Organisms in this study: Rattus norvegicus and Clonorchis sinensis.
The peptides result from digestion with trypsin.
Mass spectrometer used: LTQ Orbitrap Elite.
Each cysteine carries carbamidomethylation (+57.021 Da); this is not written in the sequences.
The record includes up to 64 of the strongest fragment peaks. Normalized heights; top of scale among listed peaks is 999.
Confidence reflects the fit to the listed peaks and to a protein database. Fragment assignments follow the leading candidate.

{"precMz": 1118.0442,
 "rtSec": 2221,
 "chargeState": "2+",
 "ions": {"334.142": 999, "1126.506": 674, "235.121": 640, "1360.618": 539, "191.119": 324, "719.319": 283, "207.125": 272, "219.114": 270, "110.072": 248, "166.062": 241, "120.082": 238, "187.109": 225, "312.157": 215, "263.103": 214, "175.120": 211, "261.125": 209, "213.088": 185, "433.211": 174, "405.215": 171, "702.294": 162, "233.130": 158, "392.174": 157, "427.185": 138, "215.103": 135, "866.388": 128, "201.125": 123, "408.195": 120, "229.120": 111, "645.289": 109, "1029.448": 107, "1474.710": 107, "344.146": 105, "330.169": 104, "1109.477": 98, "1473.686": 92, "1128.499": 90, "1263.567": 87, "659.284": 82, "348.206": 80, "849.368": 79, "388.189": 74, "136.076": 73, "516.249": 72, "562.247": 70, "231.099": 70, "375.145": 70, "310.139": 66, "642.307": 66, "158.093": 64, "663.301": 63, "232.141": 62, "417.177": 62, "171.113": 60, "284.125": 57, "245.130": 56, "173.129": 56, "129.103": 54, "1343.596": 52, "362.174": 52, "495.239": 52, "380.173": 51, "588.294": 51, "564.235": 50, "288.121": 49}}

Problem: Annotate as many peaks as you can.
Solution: y1 +R = 175.120; y2 +G = 232.141; y3 +C = 392.174; y6 +PTE = 719.319; y7 +F = 866.388; y8 +Y = 1029.448; y9 +P = 1126.506; y10 +H = 1263.567; y11 +P = 1360.618; b2 +AF = 219.114; b3 +D = 334.142; b4 +V = 433.211; b6 +ET = 663.301; y1-NH3 = 158.093; y3-NH3 = 375.145; y6-NH3 = 702.294; y7-NH3 = 849.368; y9-NH3 = 1109.477; y11-NH3 = 1343.596; b6-H2O = 645.289; a2 = 191.119; a4 = 405.215; int(TV-CO) = 173.129; int(DV-CO) = 187.109; int(TV) = 201.125; int(PH-CO) = 207.125; int(ET-H2O) = 213.088; int(DV) = 215.103; int(VE) = 229.120; int(ET) = 231.099; int(PY-CO) = 233.130; int(PH) = 235.121; int(FP) = 245.130; int(PY) = 261.125; int(FD) = 263.103; int(VET-H2O) = 312.157; int(VET) = 330.169; int(DVE) = 344.146; int(LPH) = 348.206; int(FDV) = 362.174; int(PYF) = 408.195; int(PHPY) = 495.239; int(PHPYF) = 642.307; imm(H) = 110.072; imm(F) = 120.082; imm(Y) = 136.076

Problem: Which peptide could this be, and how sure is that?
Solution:
- AFDVETVLPHPYFPTECGR [99%]

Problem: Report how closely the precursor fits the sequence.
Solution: That is an error of +12.2 ppm, since the calculated m/z is 1118.0306.